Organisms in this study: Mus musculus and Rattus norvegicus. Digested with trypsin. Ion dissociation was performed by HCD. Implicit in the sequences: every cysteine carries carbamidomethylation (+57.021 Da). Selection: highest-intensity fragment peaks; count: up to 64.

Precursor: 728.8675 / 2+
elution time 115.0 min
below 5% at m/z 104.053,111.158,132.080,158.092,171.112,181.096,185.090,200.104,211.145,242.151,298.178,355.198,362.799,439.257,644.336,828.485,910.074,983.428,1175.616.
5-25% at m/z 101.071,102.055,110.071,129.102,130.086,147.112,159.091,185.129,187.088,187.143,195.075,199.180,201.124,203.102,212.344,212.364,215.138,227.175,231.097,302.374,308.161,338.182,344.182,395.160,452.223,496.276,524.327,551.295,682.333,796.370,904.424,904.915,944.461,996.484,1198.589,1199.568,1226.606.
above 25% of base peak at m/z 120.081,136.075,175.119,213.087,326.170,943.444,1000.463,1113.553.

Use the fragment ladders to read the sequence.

The neutral mass is 1455.720 Da for the 2+ precursor at m/z 728.8675.

y ladder, starting at 19.018 for water plus a proton, read from the C-terminus:
y1 175.119: +156.101 = R
y2 338.182: +163.063 = Y
y3 452.223: +114.041 = N
y4 551.295: +99.072 = V
y5 682.333: +131.038 = M
y6 796.370: +114.037 = N
y7 943.444: +147.074 = F
y8 1000.463: +57.019 = G
y9 1113.553: +113.090 = L/I
From the final y ion to the whole peptide (MH+): 343.17 = a gap, left open

b fragments, read from the N-terminus, starting with one proton (1.007):
b2 231.097: +230.090 = a gap, perhaps E + T, or M + V
b3 344.182: +113.085 = L/I

Reading, N- to C-terminus: (230.090 Da)LLGFNMVNYR (unresolved stretches are given as masses). L = Leu or Ile.

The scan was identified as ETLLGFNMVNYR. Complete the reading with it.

The gap of 230.090 is ET, calculated 230.090.
Whole peptide: calculated 1455.718 Da, measured 1455.720.

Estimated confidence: near certain
What each peak is: a1 = 102.055, immonium M = 104.053, immonium F = 120.081, immonium Y = 136.075, y1-NH3 = 158.092, internal-LG = 171.112, y1 = 175.119, internal-TL-CO = 187.143, internal-LL-CO = 199.180, a2 = 203.102, b2-H2O = 213.087, internal-TL = 215.138, internal-LL = 227.175, b2 = 231.097, b3-H2O = 326.170, y2 = 338.182, b3 = 344.182, b4-H2O = 439.257, y3 = 452.223, b5-H2O = 496.276, y4 = 551.295, y5 = 682.333, y6 = 796.370, y7 = 943.444, y7 isotope = 944.461, y8-NH3 = 983.428, y8 = 1000.463, y9 = 1113.553